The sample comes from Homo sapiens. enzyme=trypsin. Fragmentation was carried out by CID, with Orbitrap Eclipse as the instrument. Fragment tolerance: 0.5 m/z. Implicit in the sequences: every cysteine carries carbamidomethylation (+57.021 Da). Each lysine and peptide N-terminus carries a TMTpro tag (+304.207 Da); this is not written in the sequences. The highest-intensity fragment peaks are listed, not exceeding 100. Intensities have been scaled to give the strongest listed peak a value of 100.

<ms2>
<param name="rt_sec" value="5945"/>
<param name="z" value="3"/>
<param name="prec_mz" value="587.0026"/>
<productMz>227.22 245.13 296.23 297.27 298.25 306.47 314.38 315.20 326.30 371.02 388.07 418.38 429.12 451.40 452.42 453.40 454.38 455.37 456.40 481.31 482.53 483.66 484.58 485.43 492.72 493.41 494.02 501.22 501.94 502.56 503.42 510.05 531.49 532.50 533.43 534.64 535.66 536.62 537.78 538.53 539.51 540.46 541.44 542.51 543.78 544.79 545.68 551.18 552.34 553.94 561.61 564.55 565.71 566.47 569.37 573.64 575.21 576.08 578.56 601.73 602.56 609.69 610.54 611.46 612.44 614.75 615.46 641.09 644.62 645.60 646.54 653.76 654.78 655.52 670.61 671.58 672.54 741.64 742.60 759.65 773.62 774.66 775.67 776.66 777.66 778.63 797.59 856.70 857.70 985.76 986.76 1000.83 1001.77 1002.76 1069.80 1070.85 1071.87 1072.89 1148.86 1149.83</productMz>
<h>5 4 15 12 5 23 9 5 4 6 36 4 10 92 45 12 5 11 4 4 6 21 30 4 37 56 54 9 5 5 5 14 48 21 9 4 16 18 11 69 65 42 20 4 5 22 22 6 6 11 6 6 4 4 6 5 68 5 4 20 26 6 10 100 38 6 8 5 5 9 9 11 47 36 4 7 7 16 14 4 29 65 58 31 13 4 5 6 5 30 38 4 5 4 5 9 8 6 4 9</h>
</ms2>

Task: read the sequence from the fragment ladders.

Since the precursor at m/z 587.0026 has charge 3+, its neutral mass is 1757.986 Da.

The y-ion series, read from the C-terminus, with a start of 19.018 (water plus a proton):
y1 451.40: +432.38 = K(+304.21)
y2 611.46: +160.06 = C(+57.02)
y3 774.66: +163.20 = Y
What remains between the final y ion and the whole peptide (MH+)? 984.33 = an unread stretch

With a proton (1.007) as the starting point, the b ladder from the N-terminus reads:
b1 418.38: +417.37 = L/I with the terminal +304.21
b2 531.49: +113.11 = L/I
b4 741.64: +210.15 = a gap that may be L/I + P (this step gives no order)
b5 856.70: +115.06 = D
b6 985.76: +129.06 = E
b7 1148.86: +163.10 = Y
Beyond the last b ion, up to the whole peptide (MH+, less water): 592.12 = a gap that may be C(+57.02) + K(+304.21) (this step gives no order)

Together the steps give LL(210.15 Da)DEYCK, with each open stretch written as its mass. Leu and Ile weigh the same, so both are written L.

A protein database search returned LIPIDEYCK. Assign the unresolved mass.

PI weighs 210.137, for the gap of 210.15.
The whole peptide comes to 1757.988 Da, against 1757.986 measured.

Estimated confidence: 99%
Explained peaks: y1 = 451.40 | y2 = 611.46 | y2^2 = 306.47 | y3 = 774.66 | y3^2 = 388.07 | y5^2 = 510.05 | y8^2 = 671.58 | b1 = 418.38 | b2 = 531.49 | b4 = 741.64 | b5 = 856.70 | b5^2 = 429.12 | b6 = 985.76 | b6^2 = 493.41 | b7 = 1148.86 | b7^2 = 575.21 | b8^2 = 654.78 | b3-H2O = 610.54 | b6-H2O^2 = 484.58 | b2 iso1 = 532.50 | y2 iso1 = 612.44